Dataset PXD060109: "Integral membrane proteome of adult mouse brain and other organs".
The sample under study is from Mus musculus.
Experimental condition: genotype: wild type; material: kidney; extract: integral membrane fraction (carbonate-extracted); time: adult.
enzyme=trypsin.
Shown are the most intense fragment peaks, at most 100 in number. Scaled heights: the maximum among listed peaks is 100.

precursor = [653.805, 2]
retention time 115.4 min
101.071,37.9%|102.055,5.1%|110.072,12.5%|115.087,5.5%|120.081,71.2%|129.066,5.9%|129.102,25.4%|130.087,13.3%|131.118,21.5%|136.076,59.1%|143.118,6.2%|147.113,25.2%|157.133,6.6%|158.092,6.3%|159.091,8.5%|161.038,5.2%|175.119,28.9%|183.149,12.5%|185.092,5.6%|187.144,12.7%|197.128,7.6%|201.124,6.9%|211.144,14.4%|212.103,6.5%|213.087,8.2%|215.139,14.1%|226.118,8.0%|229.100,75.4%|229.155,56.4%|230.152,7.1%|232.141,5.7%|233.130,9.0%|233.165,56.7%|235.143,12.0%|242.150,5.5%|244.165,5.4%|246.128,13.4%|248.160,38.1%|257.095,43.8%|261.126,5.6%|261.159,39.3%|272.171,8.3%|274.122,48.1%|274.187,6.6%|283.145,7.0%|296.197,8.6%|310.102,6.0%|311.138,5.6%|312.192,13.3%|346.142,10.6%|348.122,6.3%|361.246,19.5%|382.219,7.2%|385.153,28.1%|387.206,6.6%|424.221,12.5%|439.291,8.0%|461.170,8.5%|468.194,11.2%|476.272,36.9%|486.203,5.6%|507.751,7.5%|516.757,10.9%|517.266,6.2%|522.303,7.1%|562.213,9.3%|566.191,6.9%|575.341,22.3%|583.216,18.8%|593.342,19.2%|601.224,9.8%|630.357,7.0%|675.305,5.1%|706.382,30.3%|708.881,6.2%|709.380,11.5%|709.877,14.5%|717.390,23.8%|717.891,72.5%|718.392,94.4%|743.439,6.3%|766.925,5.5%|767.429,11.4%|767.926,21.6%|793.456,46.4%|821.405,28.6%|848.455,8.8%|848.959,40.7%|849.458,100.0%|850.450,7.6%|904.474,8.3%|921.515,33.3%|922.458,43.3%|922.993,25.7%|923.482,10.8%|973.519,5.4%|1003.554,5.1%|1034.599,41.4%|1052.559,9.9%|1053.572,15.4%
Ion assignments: 129.102: y1-H2O+ | 130.087: y1-NH3+ | 147.113: y1+ | 230.152: y2-H2O+ | 246.128: a2+ | 248.160: y2+ | 274.122: b2+ | 346.142: int DMV | 348.122: int TDM | 361.246: y3+ | 385.153: b3+ | 461.170: int DMVD | 468.194: b4-H2O+ | 476.272: y4+ | 486.203: b4+ | 575.341: y5+ | 583.216: b5-H2O+ | 601.224: b5+ | 706.382: y6+ | 821.405: y7+ | 922.458: y8+
Peptide call: C[+57.0215]LQ[-17.0265]TDMVDITK
Probability: 0.75
Neutral mass: 1305.595 Da